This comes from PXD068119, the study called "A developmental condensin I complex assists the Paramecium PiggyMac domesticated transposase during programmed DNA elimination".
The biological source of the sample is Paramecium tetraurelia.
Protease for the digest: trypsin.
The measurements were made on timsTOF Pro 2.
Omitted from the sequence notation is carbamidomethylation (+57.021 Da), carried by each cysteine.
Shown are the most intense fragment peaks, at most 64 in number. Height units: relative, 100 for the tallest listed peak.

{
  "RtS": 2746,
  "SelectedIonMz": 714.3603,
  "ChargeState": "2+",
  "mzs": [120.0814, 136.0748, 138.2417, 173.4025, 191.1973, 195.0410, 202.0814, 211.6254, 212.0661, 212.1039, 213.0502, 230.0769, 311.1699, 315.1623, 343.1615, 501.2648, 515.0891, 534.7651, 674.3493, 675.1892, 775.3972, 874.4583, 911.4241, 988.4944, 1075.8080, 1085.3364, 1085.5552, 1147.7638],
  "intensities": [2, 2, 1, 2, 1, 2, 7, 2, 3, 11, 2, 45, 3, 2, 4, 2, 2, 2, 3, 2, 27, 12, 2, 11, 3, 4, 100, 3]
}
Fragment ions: 202.0814 a2; 212.0661 b2-H2O; 212.1039 int. PN; 213.0502 b2-NH3; 230.0769 b2; 311.1699 int. PNV; 315.1623 a3; 343.1615 b3; 534.7651 y9-NH3^2; 674.3493 y5; 775.3972 y6; 874.4583 y7; 988.4944 y8; 1085.5552 y9
Rank 1: DNIPNVTEEQIR
Confidence: almost certain, 99%
Mods: none; Precursor mass error: +0.6 ppm; Bonds covered: 6 of 11; Order not shown by the fragments: D1-N2, E8-R12